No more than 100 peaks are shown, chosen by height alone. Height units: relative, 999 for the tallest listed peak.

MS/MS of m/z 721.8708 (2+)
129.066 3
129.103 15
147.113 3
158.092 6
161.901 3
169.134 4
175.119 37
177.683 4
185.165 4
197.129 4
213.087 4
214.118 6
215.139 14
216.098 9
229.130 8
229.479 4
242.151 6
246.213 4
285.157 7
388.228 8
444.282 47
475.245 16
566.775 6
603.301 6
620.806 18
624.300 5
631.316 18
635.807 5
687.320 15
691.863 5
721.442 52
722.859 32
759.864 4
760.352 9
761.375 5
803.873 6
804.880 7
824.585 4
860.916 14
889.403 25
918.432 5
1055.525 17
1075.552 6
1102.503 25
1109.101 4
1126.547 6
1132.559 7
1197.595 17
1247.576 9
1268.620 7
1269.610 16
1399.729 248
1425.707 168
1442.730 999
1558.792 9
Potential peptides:
- [Carbamyl]-LGALREEGGEAAAR (0.35)
- none of these (0.65)
Identified fragments: [(129.103, "a1"), (158.092, "y1-17"), (175.119, "y1"), (214.118, "b2"), (229.130, "y2-17"), (285.157, "b3"), (388.228, "y4"), (631.316, "y7"), (760.352, "y8"), (889.403, "y9"), (1055.525, "b10"), (1126.547, "b11"), (1197.595, "b12"), (1268.620, "b13"), (1269.610, "y13-17"), (1442.730, "prec")]

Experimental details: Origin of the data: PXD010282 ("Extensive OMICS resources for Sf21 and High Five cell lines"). The study's record names Spodoptera frugiperda and Trichoplusia ni. Experimental condition: strain: High Five; material: cells; extract: tryptic peptides, high pH reversed-phase prefractionated; method: MaxQuant Andromeda peak list, HCD FTMS. Protease used: trypsin. Fragment m/z values are singly charged equivalents where a charge could be assigned, and as recorded otherwise.